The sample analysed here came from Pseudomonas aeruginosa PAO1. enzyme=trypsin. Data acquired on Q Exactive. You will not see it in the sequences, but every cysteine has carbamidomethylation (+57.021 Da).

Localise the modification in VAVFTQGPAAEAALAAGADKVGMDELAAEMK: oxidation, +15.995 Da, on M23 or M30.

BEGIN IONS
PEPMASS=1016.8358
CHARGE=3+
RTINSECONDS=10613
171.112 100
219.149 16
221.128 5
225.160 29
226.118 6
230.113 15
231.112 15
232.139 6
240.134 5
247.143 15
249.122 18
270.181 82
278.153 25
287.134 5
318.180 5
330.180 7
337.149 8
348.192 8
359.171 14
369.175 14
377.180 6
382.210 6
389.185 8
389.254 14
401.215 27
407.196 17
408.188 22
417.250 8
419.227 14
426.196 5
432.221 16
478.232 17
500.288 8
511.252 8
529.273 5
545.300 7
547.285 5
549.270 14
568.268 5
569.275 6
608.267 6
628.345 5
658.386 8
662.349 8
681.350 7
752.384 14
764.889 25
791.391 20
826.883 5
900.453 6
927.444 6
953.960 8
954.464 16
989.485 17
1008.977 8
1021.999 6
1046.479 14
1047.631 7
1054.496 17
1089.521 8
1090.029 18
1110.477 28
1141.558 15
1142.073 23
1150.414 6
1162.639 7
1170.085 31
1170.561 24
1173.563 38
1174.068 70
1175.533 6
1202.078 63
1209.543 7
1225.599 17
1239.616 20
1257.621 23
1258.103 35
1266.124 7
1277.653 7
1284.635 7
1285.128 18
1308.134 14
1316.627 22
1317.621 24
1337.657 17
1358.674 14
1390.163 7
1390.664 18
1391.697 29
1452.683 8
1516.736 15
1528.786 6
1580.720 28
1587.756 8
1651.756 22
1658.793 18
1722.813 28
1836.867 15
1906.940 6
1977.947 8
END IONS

Take y2 at 278.153, y3 at 407.196 and y7 at 791.391: this evidence fits M23 and not M30. The position is M23, as in VAVFTQGPAAEAALAAGADKVGM[+15.9949]DELAAEMK.

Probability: 0.99
Annotation:
278.153  y2
407.196  y3
478.232  y4
549.270  y5
662.349  y6
791.391  y7
1110.477  y10
1209.543  y11
1337.657  y12
1452.683  y13
1580.720  y15
1651.756  y16
1722.813  y17
1906.940  y19
953.960  y19²⁺
1977.947  y20
989.485  y20²⁺
1089.521  y22²⁺
1173.563  y24²⁺
1202.078  y25²⁺
1266.124  y26²⁺
1316.627  y27²⁺
1390.163  y28²⁺
171.112  b2
270.181  b3
417.250  b4
389.185  y3-H2O
1046.479  y10-CH4SO
1516.736  y15-CH4SO
1587.756  y16-CH4SO
1658.793  y17-CH4SO
1170.085  y25-CH4SO²⁺
1284.635  y27-CH4SO²⁺
1308.134  y27-NH3²⁺
500.288  b5-H2O
628.345  b6-H2O
389.254  a4
219.149  int VF-CO
221.128  int FT-CO
226.118  int GPA
230.113  int TQ
231.112  int FT-H2O
240.134  int PAA
247.143  int VF
249.122  int FT
287.134  int TQG
318.180  int AVF
330.180  int VFT-H2O
348.192  int VFT
359.171  int FTQ-H2O
369.175  int PAAE
377.180  int FTQ
419.227  int AVFT
511.252  int PAAEAA
954.464  y19²⁺ M+1
1090.029  y22²⁺ M+1
1174.068  y24²⁺ M+1
1285.128  y27-CH4SO²⁺ M+1
1390.664  y28²⁺ M+1